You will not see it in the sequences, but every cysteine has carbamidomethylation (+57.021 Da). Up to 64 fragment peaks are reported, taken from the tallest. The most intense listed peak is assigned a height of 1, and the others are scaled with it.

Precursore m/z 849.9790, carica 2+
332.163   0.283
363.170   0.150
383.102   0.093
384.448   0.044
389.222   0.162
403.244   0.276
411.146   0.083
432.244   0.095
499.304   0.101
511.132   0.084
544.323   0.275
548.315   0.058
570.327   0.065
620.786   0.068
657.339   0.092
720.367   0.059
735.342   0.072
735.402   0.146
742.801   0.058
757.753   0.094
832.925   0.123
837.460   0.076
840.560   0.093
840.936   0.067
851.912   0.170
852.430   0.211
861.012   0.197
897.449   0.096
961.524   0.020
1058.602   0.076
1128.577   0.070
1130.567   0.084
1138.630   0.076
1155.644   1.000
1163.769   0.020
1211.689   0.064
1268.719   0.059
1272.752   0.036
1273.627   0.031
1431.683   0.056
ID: MSLVLPPTVVK[hydroxyisobutyryl]DSAR
Match confidence: doubtful, 35%
Also possible: none found
Measured neutral mass: 1697.943 Da
Assigned peaks: {"b3": 332.163, "b5": 544.323, "y8": 961.524, "y9": 1058.602, "y10-NH3": 1138.630, "y10": 1155.644, "y11": 1268.719}

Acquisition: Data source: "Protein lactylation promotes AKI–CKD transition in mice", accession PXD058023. Organism(s): Mus musculus. Sample details: material: kidney. Digested with trypsin. Spectra were acquired on timsTOF Pro. Fragment m/z values are singly charged equivalents where a charge could be assigned, and as recorded otherwise.